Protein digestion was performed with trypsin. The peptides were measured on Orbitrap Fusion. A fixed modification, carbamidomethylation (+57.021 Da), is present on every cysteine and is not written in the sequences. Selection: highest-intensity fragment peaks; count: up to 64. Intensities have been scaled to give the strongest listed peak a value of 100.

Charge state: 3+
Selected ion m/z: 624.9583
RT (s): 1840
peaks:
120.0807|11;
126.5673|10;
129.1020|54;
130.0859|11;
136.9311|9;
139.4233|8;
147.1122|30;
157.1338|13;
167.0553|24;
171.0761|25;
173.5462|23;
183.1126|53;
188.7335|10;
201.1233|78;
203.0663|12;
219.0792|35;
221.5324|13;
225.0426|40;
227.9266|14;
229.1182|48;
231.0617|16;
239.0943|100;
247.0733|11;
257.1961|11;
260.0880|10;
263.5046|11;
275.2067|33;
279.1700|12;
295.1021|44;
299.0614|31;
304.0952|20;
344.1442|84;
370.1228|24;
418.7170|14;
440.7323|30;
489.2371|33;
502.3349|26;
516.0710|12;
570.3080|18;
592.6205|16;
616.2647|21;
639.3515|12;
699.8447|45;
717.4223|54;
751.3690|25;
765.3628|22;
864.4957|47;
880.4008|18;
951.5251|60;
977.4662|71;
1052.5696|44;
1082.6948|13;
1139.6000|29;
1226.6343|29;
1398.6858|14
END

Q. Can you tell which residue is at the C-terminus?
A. K, lysine.

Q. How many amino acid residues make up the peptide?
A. The peptide is 17 residues long.

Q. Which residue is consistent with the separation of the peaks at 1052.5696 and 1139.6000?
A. The gap is 87.0304, which matches serine (S), residue mass 87.0320.

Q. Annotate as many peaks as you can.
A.
y1 +K: 147.1122
y2 +K: 275.2067
y4 +NL: 502.3349
y6 +SQ: 717.4223
y7 +F: 864.4957
y8 +S: 951.5251
y9 +T: 1052.5696
y10 +S: 1139.6000
y10(2+): 570.3080
y11 +S: 1226.6343
y13 +GD: 1398.6858
y13(2+): 699.8447
y14(2+) +M: 765.3628
y16(2+) +DD: 880.4008
b2 +LD: 229.1182
b3 +D: 344.1442
y1-18: 129.1020
y1-17: 130.0859
y2-18: 257.1961
a2: 201.1233
internal DS: 203.0663
internal DM-28: 219.0792
internal DD: 231.0617
internal DM: 247.0733
internal GDS: 260.0880
internal DMG: 304.0952
immonium F: 120.0807

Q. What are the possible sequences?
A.
* LDDMGDSSTSFSQNLKK (0.99)

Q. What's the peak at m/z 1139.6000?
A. That peak, m/z 1139.6000, is y10: the last 10 residues (STSFSQNLKK), charge 1+.

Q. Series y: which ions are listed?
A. y1, y2, y4, y6, y7, y8, y9, y10, y11, y13, y14 and y16.